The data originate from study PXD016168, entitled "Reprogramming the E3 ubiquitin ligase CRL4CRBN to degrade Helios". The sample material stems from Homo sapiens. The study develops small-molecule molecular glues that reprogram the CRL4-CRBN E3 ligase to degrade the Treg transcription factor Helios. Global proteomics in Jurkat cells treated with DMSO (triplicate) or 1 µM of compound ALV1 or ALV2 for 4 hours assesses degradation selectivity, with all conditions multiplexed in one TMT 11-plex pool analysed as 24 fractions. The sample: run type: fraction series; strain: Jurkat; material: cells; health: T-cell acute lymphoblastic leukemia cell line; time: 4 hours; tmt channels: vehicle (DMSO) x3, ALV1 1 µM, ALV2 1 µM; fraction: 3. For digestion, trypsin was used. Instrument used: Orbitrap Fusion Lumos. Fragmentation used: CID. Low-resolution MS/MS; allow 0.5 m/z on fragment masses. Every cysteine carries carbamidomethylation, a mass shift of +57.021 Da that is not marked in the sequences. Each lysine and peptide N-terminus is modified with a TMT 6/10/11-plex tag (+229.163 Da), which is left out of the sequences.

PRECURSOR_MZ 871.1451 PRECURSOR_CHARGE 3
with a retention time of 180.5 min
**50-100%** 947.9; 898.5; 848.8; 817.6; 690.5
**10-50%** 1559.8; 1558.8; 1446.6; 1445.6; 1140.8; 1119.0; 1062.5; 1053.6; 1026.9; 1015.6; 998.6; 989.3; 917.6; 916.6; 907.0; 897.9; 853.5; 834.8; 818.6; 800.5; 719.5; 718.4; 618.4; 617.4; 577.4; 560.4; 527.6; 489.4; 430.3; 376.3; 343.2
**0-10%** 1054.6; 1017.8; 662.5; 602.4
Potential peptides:
- LNLDDSQWEDIHVVTGALK 0.99
PTMs: only the fixed ones; Elemental formula: C111[13C]8H189N27[15N]2O36; Calculated monoisotopic mass: 2610.4059 Da; Matched intensity: 62%; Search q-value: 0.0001; Order not fixed by the main ion series: N2-D5, S6-Q7, W8-D10
Marked peaks:
* 376.3 = y1 +K
* 489.4 = y2 +L
* 560.4 = y3 +A
* 617.4 = y4 +G
* 718.4 = y5 +T
* 817.6 = y6 +V
* 916.6 = y7 +V
* 1053.6 = y8 +H
* 907.0 = y14(2+)
* 343.2 = b1 +L
* 1015.6 = b7
* 1445.6 = b10 +WED
* 1558.8 = b11 +I
* 848.8 = b12(2+) +H
* 947.9 = b14(2+) +VV
* 1026.9 = b16(2+) +TG
* 1119.0 = b18(2+) +AL
* 1017.8 = b16-H2O(2+)
* 800.5 = b5 or y6-NH3
* 618.4 = y4 isotope
* 719.5 = y5 isotope
* 818.6 = y6 isotope
* 917.6 = y7 isotope
* 1054.6 = y8 isotope